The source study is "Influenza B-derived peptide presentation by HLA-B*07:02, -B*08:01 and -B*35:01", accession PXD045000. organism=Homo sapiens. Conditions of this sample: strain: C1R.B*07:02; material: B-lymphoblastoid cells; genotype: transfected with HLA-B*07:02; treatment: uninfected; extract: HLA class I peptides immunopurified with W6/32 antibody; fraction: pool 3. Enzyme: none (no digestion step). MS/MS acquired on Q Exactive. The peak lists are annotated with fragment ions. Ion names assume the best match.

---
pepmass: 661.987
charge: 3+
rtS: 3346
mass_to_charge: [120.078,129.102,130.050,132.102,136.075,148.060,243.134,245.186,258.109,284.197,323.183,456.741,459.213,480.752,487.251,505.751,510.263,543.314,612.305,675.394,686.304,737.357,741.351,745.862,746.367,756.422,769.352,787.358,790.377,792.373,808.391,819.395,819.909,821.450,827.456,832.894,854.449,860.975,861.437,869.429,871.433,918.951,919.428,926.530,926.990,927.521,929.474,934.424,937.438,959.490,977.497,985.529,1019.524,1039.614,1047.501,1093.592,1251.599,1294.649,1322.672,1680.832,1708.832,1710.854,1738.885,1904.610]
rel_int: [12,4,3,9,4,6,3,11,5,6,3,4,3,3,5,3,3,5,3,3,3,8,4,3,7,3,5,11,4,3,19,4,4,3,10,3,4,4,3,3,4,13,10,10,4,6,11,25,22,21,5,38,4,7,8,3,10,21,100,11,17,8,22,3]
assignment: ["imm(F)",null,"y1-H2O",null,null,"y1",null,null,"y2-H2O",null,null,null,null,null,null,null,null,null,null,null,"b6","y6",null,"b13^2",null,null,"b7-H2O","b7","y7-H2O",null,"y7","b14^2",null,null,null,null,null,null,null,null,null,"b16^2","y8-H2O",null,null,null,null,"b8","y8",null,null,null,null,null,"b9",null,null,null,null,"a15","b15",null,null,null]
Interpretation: DADREVTFLEASRFAQE - 0.99
PTMs: none
Theoretical neutral mass: 1982.9334 Da
Protein match: Ras-related protein Rab-4A (RAB4A, P20338)
Location: 131-147
Species: Homo sapiens
Order taken from the database: D1-V6, S12-R13